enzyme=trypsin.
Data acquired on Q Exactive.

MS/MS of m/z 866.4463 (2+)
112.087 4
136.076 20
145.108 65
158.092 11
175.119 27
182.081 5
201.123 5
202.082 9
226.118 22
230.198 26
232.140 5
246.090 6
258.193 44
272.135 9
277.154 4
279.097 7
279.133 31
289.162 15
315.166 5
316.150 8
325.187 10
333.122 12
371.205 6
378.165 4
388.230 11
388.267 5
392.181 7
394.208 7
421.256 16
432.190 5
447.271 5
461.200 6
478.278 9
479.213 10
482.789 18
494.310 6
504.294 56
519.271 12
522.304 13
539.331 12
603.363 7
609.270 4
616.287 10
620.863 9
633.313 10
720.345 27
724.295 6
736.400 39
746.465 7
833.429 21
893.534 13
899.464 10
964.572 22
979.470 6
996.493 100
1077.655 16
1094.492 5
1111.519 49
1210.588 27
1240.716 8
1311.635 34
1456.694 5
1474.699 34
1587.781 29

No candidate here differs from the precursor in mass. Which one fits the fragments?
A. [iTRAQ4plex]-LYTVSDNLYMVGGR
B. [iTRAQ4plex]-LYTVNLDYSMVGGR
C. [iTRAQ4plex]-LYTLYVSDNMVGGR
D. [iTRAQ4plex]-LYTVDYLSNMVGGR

Final answer: D, [iTRAQ4plex]-LYTVDYLSNMVGGR. Tally of matched b and y ions: 12 for A, 12 for B, 12 for C and 18 for D.

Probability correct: 0.99
Peaks accounted for: [(175.119, "y1"), (232.140, "y2"), (289.162, "y3"), (388.230, "y4"), (519.271, "y5"), (633.313, "y6"), (720.345, "y7"), (833.429, "y8"), (996.493, "y9"), (1111.519, "y10"), (1210.588, "y11"), (1311.635, "y12"), (1474.699, "y13"), (258.193, "b1"), (421.256, "b2"), (522.304, "b3"), (736.400, "b5"), (899.464, "b6"), (158.092, "y1-NH3"), (272.135, "y3-NH3"), (371.205, "y4-NH3"), (616.287, "y6-NH3"), (979.470, "y9-NH3"), (1094.492, "y10-NH3"), (1456.694, "y13-H2O"), (504.294, "b3-H2O"), (603.363, "b4-H2O"), (230.198, "a1"), (494.310, "a3"), (201.123, "int. TV"), (202.082, "int. SN"), (246.090, "int. NM"), (277.154, "int. YL"), (279.097, "int. DY"), (315.166, "int. LSN"), (316.150, "int. TVD"), (333.122, "int. SNM"), (378.165, "int. VDY"), (392.181, "int. DYL"), (432.190, "int. SNMV"), (479.213, "int. YTVD"), (112.087, "imm R-NH3"), (136.076, "imm Y"), (145.108, "cleaved tag")]